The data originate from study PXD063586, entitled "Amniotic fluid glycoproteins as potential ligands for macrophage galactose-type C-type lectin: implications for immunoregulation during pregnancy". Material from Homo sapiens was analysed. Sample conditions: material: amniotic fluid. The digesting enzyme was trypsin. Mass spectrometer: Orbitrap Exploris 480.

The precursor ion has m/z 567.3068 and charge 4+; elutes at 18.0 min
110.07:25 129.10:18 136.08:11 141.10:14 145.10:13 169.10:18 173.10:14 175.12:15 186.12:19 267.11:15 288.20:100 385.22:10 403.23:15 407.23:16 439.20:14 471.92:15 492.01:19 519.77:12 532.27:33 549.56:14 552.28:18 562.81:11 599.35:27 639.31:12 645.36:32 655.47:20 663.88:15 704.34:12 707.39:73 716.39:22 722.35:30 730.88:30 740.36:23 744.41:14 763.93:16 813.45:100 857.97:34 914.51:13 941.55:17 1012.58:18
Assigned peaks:
| m/z | ion |
|---|---|
| 175.12 | y1 +R |
| 288.20 | y2 +L |
| 403.23 | y3 +D |
| 532.27 | y4 +E |
| 645.36 | y5 +L |
| 716.39 | y6 +A |
| 813.45 | y7 +P |
| 407.23 | y7^2 |
| 941.55 | y8 +K |
| 1012.58 | y9 +A |
| 599.35 | y10^2 +K(+57.02) |
| 663.88 | y11^2 +E |
| 707.39 | y12^2 +S |
| 763.93 | y13^2 +L |
| 857.97 | y15^2 +ST |
| 914.51 | y16^2 +L |
| 552.28 | b5 |
| 639.31 | b6 +S |
| 740.36 | b7 +T |
| 385.22 | y3-H2O |
| 722.35 | b7-H2O |
| 145.10 | a2 |
| 267.11 | EH internal |
| 110.07 | imm. H |
Matches:
#1 ATEHLSTLSEK(+57.02)AKPALEDLR	85%
Mods: carbamidomethylation on K11
Molecular formula: C97H164N28O34
Calculated monoisotopic mass: 2265.1965 Da
Mass error: +0.7 ppm
Intensity explained: 73%
Bonds covered: 16 of 19
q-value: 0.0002
Species: Homo sapiens
Residues whose order the peaks leave open: A1-H4